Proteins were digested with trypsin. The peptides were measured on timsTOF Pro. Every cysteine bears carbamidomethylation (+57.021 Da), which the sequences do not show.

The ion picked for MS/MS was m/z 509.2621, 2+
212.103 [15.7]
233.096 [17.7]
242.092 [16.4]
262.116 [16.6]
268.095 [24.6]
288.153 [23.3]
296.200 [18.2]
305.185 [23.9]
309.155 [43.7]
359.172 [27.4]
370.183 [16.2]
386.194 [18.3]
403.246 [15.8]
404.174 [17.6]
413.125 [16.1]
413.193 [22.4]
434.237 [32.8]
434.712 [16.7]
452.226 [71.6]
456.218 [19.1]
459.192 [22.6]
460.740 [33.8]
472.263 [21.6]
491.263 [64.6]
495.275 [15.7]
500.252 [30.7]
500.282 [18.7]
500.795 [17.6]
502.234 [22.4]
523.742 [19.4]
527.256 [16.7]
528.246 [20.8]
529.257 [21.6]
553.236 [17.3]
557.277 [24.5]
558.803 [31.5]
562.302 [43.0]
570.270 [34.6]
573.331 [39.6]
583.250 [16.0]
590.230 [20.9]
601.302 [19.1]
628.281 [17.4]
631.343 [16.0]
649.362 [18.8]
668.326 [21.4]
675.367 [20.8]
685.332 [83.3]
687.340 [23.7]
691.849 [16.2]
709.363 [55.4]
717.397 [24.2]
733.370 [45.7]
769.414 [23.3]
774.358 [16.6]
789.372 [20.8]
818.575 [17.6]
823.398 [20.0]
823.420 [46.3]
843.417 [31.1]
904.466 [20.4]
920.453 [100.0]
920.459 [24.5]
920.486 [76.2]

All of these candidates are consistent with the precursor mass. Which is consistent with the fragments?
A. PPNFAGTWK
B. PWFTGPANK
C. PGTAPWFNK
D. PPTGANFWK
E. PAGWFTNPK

Choice A (PPNFAGTWK). In terms of matched b and y ions, the counts are 11 for A, 2 for B, 2 for C, 4 for D and 3 for E.

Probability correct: 99%
Fragment ions: 434.24 y3; 491.26 y4; 562.30 y5; 709.36 y6; 823.42 y7; 920.46 y8; 460.74 y8++; 309.16 b3; 456.22 b4; 527.26 b5; 685.33 b7; 452.23 y8-NH3++; 500.25 precursor-H2O++; 359.17 int. PNF